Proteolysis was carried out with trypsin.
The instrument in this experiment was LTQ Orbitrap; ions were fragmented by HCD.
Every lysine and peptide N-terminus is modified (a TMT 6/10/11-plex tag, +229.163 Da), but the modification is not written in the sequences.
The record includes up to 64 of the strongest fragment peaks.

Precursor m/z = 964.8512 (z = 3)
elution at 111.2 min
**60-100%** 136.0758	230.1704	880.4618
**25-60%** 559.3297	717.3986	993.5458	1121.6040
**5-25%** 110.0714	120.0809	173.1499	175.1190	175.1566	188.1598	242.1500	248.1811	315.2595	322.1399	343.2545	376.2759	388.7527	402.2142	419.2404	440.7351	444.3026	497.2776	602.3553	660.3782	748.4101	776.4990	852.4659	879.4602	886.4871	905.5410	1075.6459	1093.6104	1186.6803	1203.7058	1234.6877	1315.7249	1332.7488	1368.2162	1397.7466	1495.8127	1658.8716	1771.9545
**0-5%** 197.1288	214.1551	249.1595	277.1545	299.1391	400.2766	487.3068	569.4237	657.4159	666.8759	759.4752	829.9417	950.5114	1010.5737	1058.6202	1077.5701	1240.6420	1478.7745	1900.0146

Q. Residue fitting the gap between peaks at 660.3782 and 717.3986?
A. gap=57.0204; residue=glycine (G); residue mass=57.0215

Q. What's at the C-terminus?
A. Arginine (R).

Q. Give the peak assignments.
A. 175.12 y1, 419.24 y3, 776.50 y4, 388.75 y4^2, 905.54 y5, 1075.65 y7, 1203.71 y8, 602.36 y8^2, 1332.75 y9, 666.88 y9^2, 1495.81 y10, 748.41 y10^2, 1658.87 y11, 829.94 y11^2, 1771.95 y12, 886.49 y12^2, 1900.01 y13, 950.51 y13^2, 343.25 b1, 444.30 b2, 559.33 b3, 660.38 b4, 717.40 b5, 880.46 b6, 993.55 b7, 1121.60 b8, 1234.69 b9, 1397.75 b10, 402.21 y3-17, 759.48 y4-17, 1058.62 y7-17, 1186.68 y8-17, 1315.72 y9-17, 1478.77 y10-17, 315.26 a1, 852.47 a6, 1093.61 a8, 214.16 int. LQ-28, 242.15 int. LQ, 249.16 int. YL-28, 277.15 int. YL, 322.14 int. TGY, 487.31 int. EK, 657.42 int. GLEK, 120.08 imm F, 136.08 imm Y, 230.17 cleaved tag

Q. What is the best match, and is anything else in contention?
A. LTDTGYLQLYYEQGLEKPFR
ID confidence: 90%
Competing matches: none close